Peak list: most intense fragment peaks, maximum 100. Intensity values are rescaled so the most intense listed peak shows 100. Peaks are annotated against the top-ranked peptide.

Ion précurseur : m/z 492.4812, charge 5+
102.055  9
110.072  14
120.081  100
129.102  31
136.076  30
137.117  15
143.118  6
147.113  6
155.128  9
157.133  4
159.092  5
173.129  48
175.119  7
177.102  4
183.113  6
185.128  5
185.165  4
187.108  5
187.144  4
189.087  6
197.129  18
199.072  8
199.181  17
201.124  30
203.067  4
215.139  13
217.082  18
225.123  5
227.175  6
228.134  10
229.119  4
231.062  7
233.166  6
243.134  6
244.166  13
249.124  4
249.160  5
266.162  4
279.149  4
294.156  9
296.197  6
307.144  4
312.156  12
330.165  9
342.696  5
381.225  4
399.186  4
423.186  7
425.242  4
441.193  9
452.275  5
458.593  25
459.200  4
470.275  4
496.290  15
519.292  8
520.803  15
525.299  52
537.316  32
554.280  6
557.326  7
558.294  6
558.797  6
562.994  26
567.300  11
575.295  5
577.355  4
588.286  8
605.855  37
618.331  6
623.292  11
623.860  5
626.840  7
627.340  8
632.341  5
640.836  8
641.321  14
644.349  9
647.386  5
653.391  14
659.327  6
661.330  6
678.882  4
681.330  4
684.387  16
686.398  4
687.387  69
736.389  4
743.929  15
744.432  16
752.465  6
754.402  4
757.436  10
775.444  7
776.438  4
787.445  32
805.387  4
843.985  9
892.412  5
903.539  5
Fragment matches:
y1 175.12
y4 519.29
y5 647.39
y6 775.44
y7 903.54
y7²⁺ 452.28
y8²⁺ 520.80
y10²⁺ 605.86
y11²⁺ 687.39
y11³⁺ 458.59
y12²⁺ 743.93
y12³⁺ 496.29
y13²⁺ 787.45
y13³⁺ 525.30
y14²⁺ 843.99
y14³⁺ 562.99
b2 243.13
b3 330.17
b6 659.33
y6-H2O 757.44
b2-H2O 225.12
b3-H2O 312.16
b5-H2O 554.28
b6-H2O 641.32
b7-H2O 754.40
a1 102.06
a2 215.14
int. LS-CO 173.13
int. LS-H2O 183.11
int. SE-CO 189.09
int. SE-H2O 199.07
int. LL-CO 199.18
int. LS 201.12
int. SE 217.08
int. LL 227.18
int. HK 266.16
imm H 110.07
imm Y 136.08
y12²⁺ 13C 744.43
Putative IDs:
* ELSELSLLSLYGIHKQKEKSR (99%)
Modified residues: none
Elemental formula: C109H184N30O34
Bond coverage: 14 of 20
Taxon: Homo sapiens
Neutral mass: 2457.370 Da

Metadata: Sampled organism(s): Homo sapiens. Conditions of this sample: material: prostate tissue, FFPE radical prostatectomy; extract: whole cell protein extract, FASP digest; method: super-SILAC spike-in, SAX fractionation, Q Exactive. Digestion: trypsin. Fragmentation | HCD.